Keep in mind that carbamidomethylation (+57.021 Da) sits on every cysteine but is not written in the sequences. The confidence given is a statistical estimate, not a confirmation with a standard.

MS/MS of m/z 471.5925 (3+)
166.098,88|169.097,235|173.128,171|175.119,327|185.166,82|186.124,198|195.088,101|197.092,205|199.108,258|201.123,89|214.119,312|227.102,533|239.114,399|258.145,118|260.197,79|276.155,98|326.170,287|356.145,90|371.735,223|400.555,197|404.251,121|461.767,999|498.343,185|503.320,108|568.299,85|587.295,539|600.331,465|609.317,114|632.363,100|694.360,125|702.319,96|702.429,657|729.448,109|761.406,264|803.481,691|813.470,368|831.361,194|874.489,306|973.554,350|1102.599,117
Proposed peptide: VNPEVIEEVKEK
Estimated probability: 0.99
Modified residues: none; Theoretical neutral mass: 1411.7559 Da; Precursor mass error: -0.1 ppm; Share of listed intensity explained: 33%; Backbone bonds with an ion: 9 of 11; Protein match: Pyruvate carboxylase c-terminal domain (pycA, O67484); Residues whose order the peaks leave open: V1-N2, E11-K12
Annotation: 186.124 a2 | 197.092 b2-NH3 | 214.119 b2 | 258.145 y2-H2O | 276.155 y2 | 326.170 int PEV | 400.555 y10^3 | 404.251 y3 | 503.320 y4 | 568.299 int PEVIE | 600.331 y10^2 | 632.363 y5 | 761.406 y6 | 874.489 y7 | 973.554 y8 | 1102.599 y9

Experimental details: Origin (species): Aquifex aeolicus. Sample details: strain: VF5; material: cells; medium: SME mineral medium with H2/CO2 and thiosulfate; time: late exponential phase; extract: soluble fraction. Protease used: trypsin. MS instrument: Q Exactive | fragmentation: HCD.